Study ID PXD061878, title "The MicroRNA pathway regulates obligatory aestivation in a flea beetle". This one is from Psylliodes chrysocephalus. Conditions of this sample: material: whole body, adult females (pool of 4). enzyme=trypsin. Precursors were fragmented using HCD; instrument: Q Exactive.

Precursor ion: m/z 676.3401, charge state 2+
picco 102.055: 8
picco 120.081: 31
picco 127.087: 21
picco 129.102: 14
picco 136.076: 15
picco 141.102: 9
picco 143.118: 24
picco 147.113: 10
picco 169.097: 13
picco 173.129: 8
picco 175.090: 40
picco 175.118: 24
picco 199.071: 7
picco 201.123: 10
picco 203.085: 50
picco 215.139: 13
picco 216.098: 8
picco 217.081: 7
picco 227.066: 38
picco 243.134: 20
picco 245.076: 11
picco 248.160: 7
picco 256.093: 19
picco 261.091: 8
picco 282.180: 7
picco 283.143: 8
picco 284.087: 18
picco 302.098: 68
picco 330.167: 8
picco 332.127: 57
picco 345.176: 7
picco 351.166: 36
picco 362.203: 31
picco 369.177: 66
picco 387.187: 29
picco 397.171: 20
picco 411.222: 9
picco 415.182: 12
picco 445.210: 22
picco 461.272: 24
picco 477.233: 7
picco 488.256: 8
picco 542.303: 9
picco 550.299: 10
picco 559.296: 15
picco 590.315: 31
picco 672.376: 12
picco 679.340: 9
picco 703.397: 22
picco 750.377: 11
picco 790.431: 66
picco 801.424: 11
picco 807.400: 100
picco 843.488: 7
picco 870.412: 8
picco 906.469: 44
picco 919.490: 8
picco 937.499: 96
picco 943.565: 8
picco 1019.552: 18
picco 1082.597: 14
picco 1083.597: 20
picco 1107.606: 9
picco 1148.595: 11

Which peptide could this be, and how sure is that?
{"EDGIFSIEVNTK": "very high, 99%"}

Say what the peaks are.
102.055 (a1) | 120.081 (imm F) | 129.102 (y1-H2O) | 147.113 (y1) | 217.081 (a2) | 227.066 (b2-H2O) | 245.076 (b2) | 248.160 (y2) | 284.087 (b3-H2O) | 302.098 (b3) | 330.167 (SIE internal) | 345.176 (y3-NH3) | 362.203 (y3) | 387.187 (a4) | 397.171 (b4-H2O) | 415.182 (b4) | 461.272 (y4) | 477.233 (FSIE internal) | 590.315 (y5) | 703.397 (y6) | 790.431 (y7) | 919.490 (y8-H2O) | 937.499 (y8) | 1107.606 (y10)

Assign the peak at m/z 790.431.
m/z 790.431 = y7; the last 7 residues (SIEVNTK), charge 1+.